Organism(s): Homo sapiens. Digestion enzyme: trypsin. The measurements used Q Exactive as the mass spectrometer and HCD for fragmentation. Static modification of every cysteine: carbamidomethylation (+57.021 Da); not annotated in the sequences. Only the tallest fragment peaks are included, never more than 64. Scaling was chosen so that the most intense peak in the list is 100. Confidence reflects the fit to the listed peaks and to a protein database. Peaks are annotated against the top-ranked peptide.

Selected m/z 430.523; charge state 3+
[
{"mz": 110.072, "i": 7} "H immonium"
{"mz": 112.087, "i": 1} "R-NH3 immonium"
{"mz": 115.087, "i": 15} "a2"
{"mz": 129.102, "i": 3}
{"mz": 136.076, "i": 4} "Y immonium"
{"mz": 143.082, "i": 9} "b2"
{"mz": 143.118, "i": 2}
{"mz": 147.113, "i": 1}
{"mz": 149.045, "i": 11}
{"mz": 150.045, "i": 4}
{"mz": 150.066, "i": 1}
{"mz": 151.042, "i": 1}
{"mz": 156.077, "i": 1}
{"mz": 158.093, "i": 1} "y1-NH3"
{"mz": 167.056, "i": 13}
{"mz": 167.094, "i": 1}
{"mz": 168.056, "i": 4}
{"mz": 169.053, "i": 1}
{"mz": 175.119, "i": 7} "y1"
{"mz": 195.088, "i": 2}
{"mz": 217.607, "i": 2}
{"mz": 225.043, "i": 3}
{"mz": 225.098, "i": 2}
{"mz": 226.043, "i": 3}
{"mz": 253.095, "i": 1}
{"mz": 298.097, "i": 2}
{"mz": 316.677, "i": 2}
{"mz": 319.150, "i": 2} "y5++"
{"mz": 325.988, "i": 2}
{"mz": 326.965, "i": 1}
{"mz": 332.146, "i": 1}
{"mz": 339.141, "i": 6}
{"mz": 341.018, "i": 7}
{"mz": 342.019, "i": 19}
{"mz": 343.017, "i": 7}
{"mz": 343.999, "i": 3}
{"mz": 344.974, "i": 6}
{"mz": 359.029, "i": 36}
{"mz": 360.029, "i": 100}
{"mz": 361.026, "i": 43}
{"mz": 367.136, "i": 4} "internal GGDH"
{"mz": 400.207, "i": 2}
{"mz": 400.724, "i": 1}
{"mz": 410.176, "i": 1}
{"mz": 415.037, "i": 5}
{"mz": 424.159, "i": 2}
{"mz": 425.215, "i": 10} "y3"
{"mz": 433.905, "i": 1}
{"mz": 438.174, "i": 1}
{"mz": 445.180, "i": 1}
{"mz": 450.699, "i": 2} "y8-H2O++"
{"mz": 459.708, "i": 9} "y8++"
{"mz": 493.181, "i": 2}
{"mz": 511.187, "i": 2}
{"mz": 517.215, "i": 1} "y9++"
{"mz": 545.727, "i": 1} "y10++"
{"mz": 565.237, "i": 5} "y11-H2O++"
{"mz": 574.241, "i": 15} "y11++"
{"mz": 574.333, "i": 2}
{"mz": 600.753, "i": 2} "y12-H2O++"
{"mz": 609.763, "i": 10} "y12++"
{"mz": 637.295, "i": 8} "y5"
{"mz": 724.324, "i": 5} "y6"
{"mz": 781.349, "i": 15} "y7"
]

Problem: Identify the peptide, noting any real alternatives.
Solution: AAGGDHGSPDSYR, 0.99

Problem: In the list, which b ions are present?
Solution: b2.

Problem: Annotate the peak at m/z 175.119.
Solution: The m/z 175.119 peak is y1, meaning the last residue (R), charge 1+.